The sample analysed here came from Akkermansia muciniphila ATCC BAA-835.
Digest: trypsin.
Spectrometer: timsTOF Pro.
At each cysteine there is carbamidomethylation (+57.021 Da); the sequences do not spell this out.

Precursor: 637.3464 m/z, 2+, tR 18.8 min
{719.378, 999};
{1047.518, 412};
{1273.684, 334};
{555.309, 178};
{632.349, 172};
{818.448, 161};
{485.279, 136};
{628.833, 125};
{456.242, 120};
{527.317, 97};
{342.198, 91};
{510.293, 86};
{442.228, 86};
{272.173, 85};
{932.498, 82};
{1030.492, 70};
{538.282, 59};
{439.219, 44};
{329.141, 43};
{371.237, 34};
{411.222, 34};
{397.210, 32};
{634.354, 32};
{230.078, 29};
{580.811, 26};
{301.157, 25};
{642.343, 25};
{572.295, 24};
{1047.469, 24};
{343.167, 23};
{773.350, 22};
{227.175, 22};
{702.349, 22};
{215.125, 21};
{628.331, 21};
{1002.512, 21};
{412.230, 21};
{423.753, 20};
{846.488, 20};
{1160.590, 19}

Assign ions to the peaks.
* 272.173 = y2
* 371.237 = y3
* 485.279 = y4
* 632.349 = y5
* 719.378 = y6
* 818.448 = y7
* 932.498 = y8
* 1047.518 = y9
* 1160.590 = y10
* 580.811 = y10²⁺
* 227.175 = b2
* 342.198 = b3
* 456.242 = b4
* 555.309 = b5
* 642.343 = b6
* 1002.512 = b9
* 702.349 = y6-NH3
* 1030.492 = y9-NH3
* 572.295 = y10-NH3²⁺
* 439.219 = b4-NH3
* 538.282 = b5-NH3
* 527.317 = a5
* 628.331 = parent-H2O²⁺
* 628.833 = parent-NH3²⁺
* 1273.684 = parent
* 230.078 = internal-DN
* 329.141 = internal-DNV
* 442.228 = internal-LDNV

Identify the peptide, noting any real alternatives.
LLDNVSFNVPR
How sure: high, 99%

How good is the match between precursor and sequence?
Using the theoretical m/z of 637.3486, one obtains an error of -3.4 ppm.